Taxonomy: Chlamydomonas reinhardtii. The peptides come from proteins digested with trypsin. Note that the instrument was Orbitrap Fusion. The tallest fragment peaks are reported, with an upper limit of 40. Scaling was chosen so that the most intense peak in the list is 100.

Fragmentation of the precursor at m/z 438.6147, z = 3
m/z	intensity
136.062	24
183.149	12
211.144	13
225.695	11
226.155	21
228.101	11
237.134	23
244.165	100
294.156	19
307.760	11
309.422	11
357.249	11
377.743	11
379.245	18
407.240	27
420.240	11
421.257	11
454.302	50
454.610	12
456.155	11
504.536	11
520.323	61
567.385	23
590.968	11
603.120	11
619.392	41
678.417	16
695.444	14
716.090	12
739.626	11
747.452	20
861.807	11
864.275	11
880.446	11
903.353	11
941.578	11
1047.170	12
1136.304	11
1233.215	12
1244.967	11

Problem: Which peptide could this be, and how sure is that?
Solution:
  VHGILVQLPLPK	0.99

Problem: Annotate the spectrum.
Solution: [(244.17, "y2"), (357.25, "y3"), (454.30, "y4"), (567.39, "y5"), (695.44, "y6"), (237.13, "b2"), (294.16, "b3"), (407.24, "b4"), (520.32, "b5"), (619.39, "b6"), (747.45, "b7"), (226.16, "y2-H2O"), (678.42, "y6-NH3"), (379.25, "a4"), (183.15, "int. LP-CO"), (211.14, "int. LP"), (421.26, "int. HGIL")]

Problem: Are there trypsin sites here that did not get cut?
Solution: Zero missed sites.

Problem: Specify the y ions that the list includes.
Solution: y2, y3, y4, y5 and y6.

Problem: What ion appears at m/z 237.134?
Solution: For m/z 237.134, the assignment is b2: the first 2 residues (VH), charge 1+.

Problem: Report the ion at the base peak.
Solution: The ion observed at m/z 244.165 is y2. It represents the last 2 residues (PK), charge 1+.